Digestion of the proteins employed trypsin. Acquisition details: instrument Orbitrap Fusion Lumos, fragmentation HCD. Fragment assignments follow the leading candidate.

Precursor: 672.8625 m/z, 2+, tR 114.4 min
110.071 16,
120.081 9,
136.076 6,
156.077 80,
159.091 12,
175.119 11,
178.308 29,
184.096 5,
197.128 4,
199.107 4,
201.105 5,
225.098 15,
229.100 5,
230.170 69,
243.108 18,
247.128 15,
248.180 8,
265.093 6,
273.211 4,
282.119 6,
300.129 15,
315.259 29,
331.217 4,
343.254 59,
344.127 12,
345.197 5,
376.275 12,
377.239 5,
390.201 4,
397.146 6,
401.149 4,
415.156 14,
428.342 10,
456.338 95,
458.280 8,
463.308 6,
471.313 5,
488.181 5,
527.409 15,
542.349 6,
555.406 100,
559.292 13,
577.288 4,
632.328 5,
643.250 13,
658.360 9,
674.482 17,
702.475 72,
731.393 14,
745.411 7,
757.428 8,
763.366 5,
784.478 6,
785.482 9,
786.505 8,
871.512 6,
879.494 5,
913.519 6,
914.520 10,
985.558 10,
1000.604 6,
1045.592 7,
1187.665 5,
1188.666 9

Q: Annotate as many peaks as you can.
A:
156.077: y1 +H
243.108: y2 +S
300.129: y3 +G
415.156: y4 +D
643.250: y6 +PM
343.254: b1 +[+229.1629]-L
456.338: b2 +L
555.406: b3 +V
702.475: b4 +F
1045.592: b7 +PMD
225.098: y2-H2O
282.119: y3-H2O
397.146: y4-H2O
315.259: a1
428.342: a2
527.409: a3
674.482: a4
201.105: internal PM-CO
229.100: internal PM
344.127: internal PMD
401.149: internal PMDG
488.181: internal PMDGS
110.071: imm. H
120.081: imm. F
230.170: tag ion

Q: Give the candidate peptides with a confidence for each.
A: [+229.1629]-LLVFPMDGSH
Reliability: confident
Not ruled out: none found

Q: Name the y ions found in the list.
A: y1, y2, y3, y4 and y6.